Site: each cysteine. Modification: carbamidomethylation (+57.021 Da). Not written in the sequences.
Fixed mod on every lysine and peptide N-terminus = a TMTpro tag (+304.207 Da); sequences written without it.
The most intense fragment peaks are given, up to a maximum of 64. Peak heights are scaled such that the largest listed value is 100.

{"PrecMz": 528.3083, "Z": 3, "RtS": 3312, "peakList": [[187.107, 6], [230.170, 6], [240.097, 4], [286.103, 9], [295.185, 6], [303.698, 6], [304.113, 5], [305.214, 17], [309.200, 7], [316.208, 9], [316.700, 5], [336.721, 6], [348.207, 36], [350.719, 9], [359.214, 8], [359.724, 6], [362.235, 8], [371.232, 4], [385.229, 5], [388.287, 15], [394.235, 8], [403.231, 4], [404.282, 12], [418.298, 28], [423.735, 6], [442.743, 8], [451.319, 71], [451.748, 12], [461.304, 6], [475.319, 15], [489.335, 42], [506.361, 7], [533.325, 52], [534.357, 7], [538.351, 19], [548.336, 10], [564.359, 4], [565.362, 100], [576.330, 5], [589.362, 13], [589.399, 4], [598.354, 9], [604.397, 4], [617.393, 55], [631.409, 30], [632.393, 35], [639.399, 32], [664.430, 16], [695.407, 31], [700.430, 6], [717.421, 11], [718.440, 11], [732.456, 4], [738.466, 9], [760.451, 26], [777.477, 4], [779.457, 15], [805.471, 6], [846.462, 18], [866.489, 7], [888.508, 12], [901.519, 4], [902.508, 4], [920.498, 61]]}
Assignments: 305.214 = tag ion, 316.208 = y3-CH4SO++, 348.207 = y3++, 404.282 = b1, 451.319 = y1, 533.325 = b2, 534.357 = y2-CH4SO, 598.354 = y2, 604.397 = a3, 631.409 = y3-CH4SO, 632.393 = b3, 695.407 = y3, 732.456 = a4, 760.451 = b4, 888.508 = b5
Putative peptide: VEVQQPM[+15.9949]K
Conf.: 0.99
Calculated monoisotopic mass: 1581.9046 Da | Explained intensity: 35% | Bonds covered: 7 of 7

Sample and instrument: Species sampled: Homo sapiens. The sample: strain: GSC456; material: glioblastoma stem cells; health: glioblastoma; fraction: 04. Digestion: trypsin. Instrument = Orbitrap Fusion Lumos; fragmentation = HCD.